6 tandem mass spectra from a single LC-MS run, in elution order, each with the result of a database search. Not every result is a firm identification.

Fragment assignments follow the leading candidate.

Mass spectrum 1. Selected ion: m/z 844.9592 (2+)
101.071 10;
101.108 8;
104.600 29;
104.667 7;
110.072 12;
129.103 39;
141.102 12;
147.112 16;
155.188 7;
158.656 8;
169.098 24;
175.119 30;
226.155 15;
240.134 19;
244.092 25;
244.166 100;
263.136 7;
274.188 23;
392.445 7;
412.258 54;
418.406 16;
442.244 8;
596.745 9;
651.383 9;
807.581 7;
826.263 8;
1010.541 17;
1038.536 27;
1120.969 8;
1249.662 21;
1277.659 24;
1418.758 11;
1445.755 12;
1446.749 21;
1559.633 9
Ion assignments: no assignments
Call: unidentified

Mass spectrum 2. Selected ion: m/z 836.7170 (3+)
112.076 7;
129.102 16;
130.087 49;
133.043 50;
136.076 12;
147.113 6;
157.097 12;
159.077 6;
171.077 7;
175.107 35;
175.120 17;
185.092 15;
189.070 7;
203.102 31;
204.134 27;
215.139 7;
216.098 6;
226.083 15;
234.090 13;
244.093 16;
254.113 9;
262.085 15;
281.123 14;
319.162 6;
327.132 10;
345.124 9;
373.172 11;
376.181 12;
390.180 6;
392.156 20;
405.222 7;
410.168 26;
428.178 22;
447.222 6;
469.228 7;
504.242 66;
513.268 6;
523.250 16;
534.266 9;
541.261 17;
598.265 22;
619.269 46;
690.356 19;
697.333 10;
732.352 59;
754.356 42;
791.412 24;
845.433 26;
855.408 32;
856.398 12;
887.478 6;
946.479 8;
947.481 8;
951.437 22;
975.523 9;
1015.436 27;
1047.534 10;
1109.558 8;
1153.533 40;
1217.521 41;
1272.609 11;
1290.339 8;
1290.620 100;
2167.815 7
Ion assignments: no assignments
Call: no confident match

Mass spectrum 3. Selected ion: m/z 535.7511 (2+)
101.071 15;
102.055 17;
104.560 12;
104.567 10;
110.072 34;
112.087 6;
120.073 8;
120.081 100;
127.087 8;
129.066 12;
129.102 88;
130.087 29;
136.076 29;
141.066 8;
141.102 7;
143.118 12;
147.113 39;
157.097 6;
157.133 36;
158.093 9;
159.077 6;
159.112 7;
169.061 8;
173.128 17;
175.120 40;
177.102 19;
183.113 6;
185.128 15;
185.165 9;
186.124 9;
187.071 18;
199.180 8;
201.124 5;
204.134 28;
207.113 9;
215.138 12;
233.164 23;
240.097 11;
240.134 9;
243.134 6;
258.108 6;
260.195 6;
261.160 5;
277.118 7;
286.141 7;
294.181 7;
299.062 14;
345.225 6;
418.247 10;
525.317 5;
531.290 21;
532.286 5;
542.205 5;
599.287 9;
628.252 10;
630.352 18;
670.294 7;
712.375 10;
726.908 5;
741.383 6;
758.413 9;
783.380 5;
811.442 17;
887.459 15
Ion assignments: no assignments
Call: no reliable match

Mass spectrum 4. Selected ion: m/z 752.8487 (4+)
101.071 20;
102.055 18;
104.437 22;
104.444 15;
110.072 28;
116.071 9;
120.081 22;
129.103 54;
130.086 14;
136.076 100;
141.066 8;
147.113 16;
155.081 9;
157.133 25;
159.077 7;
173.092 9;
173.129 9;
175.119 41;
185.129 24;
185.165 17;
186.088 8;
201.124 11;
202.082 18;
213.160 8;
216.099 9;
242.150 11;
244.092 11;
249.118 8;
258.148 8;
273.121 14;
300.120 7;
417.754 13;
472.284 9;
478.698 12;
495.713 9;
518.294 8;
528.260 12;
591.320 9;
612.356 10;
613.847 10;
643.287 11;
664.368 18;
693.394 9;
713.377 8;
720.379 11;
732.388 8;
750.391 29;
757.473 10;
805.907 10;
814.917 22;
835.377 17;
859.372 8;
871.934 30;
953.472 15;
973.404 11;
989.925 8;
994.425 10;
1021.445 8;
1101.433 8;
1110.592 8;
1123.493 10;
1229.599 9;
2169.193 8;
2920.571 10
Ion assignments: no assignments
Call: none found

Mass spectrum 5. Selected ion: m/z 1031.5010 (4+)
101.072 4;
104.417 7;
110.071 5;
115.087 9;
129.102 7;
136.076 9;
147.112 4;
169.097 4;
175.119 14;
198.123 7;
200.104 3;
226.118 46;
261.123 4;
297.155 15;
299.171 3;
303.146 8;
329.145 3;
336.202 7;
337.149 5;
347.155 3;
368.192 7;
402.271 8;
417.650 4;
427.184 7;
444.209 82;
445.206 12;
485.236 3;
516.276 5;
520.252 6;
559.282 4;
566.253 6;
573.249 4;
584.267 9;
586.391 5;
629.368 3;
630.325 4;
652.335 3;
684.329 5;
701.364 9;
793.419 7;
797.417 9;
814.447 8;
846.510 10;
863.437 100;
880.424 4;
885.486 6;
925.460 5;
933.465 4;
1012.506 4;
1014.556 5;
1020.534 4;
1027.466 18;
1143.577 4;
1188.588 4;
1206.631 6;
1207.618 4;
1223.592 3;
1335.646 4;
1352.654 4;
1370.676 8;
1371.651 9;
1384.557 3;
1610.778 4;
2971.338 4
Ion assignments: no assignments
Call: no reliable match

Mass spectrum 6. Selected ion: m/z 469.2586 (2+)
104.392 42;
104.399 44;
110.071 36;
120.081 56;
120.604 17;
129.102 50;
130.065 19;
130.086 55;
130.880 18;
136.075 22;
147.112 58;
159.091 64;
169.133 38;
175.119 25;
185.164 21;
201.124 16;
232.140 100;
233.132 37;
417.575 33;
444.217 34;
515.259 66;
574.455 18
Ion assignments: 175.119 y1, 232.140 y2, 444.217 y4, 515.259 y5
Call: (pyro)-QVVIAPDGR (70%)

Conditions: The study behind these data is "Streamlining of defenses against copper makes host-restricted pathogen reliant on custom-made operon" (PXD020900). The sample was taken from Bordetella bronchiseptica. Conditions of this sample: material: cells; medium: Stainer-Scholte medium. Enzyme: trypsin. The data come from Q Exactive.